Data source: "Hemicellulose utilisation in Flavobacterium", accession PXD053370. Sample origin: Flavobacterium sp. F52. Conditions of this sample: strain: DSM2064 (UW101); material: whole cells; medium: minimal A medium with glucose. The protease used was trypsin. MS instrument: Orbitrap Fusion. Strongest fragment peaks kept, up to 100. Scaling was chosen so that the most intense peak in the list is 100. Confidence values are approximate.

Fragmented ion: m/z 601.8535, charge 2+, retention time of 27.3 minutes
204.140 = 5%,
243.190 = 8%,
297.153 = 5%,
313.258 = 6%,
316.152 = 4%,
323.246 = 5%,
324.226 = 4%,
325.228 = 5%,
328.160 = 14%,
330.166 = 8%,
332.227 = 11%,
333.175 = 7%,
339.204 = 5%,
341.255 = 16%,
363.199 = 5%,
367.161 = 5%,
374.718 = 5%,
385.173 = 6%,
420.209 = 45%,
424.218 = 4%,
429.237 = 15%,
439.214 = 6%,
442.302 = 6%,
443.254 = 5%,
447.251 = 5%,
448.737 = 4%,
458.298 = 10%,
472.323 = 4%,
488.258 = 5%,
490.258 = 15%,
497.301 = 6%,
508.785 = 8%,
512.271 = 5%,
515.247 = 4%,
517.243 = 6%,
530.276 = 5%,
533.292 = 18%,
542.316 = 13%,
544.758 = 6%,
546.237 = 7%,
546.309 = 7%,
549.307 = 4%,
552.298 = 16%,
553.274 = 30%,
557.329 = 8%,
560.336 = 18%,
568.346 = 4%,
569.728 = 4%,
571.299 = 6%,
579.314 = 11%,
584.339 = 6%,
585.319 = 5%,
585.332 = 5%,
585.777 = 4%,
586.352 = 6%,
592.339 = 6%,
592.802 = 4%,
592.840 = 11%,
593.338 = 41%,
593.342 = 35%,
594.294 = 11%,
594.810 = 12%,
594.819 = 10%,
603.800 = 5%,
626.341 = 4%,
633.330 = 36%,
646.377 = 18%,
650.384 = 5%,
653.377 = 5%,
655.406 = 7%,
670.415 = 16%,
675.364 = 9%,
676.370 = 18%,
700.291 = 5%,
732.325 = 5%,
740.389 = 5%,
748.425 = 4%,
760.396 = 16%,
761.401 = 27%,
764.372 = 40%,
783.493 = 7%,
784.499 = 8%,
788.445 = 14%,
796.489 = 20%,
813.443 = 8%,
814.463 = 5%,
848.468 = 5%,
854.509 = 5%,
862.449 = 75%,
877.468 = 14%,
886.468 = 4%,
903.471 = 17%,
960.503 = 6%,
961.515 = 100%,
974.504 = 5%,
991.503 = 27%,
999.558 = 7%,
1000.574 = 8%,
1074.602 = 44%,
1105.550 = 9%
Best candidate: KLVTDLLSEGK (fair, 70%); KIVTDLLSEGK (speculative, 30%)
I/L variants: identical fragment masses.
Observed mass: 1201.692 Da
Matched peaks for the leading candidate: {"a3": 313.258, "y3-NH3": 316.152, "b3-H2O": 323.246, "b3-NH3": 324.226, "int TDL": 330.166, "y3": 333.175, "b3": 341.255, "y4": 420.209, "b4": 442.302, "y5": 533.292, "b5": 557.329, "parent-H2O²⁺": 592.840, "parent-NH3²⁺": 593.338, "y6": 646.377, "b6-NH3": 653.377, "b6": 670.415, "y7": 761.401, "b7": 783.493, "y8": 862.449, "y9": 961.515, "b9": 999.558, "y10": 1074.602}